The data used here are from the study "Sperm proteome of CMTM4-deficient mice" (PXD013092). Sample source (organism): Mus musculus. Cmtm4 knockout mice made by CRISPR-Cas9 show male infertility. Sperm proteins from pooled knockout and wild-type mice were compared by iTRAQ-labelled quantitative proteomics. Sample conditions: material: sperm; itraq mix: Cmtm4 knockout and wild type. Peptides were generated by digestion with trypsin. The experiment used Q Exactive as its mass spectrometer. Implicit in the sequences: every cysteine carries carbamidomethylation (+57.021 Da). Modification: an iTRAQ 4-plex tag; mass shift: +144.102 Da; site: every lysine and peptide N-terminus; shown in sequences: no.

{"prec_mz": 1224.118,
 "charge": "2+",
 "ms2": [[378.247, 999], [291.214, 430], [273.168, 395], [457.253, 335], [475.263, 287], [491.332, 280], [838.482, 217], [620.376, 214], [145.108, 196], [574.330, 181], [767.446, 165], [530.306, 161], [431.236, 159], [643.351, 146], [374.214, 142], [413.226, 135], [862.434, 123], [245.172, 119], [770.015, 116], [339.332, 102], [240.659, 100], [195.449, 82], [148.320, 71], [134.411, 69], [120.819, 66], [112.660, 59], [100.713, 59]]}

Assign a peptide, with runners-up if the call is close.
QTTVSNSQQAYQEAFEISK (prob. 99%)

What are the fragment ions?
145.108 tag ion; 245.172 a1+; 273.168 b1+; 291.214 y1+; 374.214 b2+; 378.247 y2+; 457.253 b3-H2O+; 475.263 b3+; 491.332 y3+; 574.330 b4+; 620.376 y4+; 643.351 b5-H2O+; 767.446 y5+; 838.482 y6+; 862.434 b7+

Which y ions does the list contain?
y1, y2, y3, y4, y5 and y6.

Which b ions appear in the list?
b1, b2, b3, b4 and b7.

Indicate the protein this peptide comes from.
14-3-3 protein beta/alpha (Ywhab, Q9CQV8), residues 141 to 159.

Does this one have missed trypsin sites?
No missed cleavages.